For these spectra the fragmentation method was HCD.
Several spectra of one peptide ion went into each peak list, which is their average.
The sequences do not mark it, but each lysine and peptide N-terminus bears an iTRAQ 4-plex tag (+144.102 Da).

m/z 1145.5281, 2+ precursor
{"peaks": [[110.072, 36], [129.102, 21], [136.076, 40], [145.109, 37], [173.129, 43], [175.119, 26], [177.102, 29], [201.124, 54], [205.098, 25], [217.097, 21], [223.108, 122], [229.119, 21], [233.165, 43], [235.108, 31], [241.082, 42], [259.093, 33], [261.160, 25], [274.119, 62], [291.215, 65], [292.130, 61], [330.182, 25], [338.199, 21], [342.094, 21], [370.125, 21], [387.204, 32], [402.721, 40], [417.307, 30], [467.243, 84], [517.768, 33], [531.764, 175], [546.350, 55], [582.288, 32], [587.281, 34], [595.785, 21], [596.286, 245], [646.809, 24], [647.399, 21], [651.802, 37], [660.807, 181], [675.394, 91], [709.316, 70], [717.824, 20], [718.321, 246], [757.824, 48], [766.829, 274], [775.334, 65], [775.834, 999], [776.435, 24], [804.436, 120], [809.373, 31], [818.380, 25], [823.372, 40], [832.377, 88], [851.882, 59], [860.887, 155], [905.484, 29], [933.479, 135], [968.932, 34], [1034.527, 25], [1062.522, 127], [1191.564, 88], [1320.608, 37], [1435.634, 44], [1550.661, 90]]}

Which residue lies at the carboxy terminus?
The residue is glycine (G).

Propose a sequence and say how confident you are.
KEEEEEEEDDLGFSLFG
Confidence: confident
Alternatives: nothing close

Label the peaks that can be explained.
223.108 y2, 417.307 b1, 546.350 b2, 675.394 b3, 804.436 b4, 933.479 b5, 1062.522 b6, 1191.564 b7, 1320.608 b8, 660.807 b8^2, 1435.634 b9, 718.321 b9^2, 1550.661 b10, 775.834 b10^2, 832.377 b11^2, 860.887 b12^2, 205.098 y2-H2O, 651.802 b8-H2O^2, 709.316 b9-H2O^2, 766.829 b10-H2O^2, 823.372 b11-H2O^2, 851.882 b12-H2O^2, 968.932 b14-H2O^2, 647.399 a3, 776.435 a4, 905.484 a5, 1034.527 a6, 173.129 int(SL-CO), 201.124 int(SL), 217.097 int(FS-H2O), 229.119 int(DL), 233.165 int(LF-CO), 235.108 int(FS), 241.082 int(EE-H2O), 259.093 int(EE), 261.160 int(LF), 274.119 int(GFS-H2O), 292.130 int(GFS), 145.109 intact tag

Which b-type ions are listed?
b1, b2, b3, b4, b5, b6, b7, b8, b9, b10, b11 and b12.